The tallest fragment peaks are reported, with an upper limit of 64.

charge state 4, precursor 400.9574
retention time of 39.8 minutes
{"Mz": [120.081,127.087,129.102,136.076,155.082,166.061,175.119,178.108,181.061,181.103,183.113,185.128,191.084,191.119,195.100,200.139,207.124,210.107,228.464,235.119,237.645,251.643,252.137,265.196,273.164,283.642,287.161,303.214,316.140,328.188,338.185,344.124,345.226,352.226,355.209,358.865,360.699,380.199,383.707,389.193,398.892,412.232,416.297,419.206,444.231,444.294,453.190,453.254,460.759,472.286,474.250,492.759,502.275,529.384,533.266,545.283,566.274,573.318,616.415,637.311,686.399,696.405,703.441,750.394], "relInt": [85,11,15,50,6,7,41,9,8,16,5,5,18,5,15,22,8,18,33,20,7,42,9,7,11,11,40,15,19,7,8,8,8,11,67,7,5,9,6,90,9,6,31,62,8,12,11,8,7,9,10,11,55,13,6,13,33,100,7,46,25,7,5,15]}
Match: ENYDRGYSSLLKR
ID confidence: 99%
Close rivals: none
Mods: none | Elemental formula: C69H109N21O23 | Monoisotopic mass: 1599.8005 Da | Precursor error: -0.0 ppm | Explained intensity: 17% | Protein match: Probable ATP-dependent RNA helicase DDX5 (DDX5, P17844) | Protein positions: 512-524 | Neutral mass: 1599.800 Da | Order not fixed by the main ion series: E1-N2, D4-Y7
Assignments:
136.076	imm(Y)
175.119	y1
200.139	y3-NH3 2+
265.196	y4 2+
303.214	y2
352.226	y6 2+
398.892	y10 3+
416.297	y3
453.254	y11 3+
529.384	y4
616.415	y5
703.441	y6

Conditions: Biological source: Homo sapiens. Sample details: strain: HEK-293T; material: nuclear extract; extract: mNeonGreen-Trap immunoprecipitation. Protein digestion was performed with trypsin. Instrument: Orbitrap Exploris 480, HCD.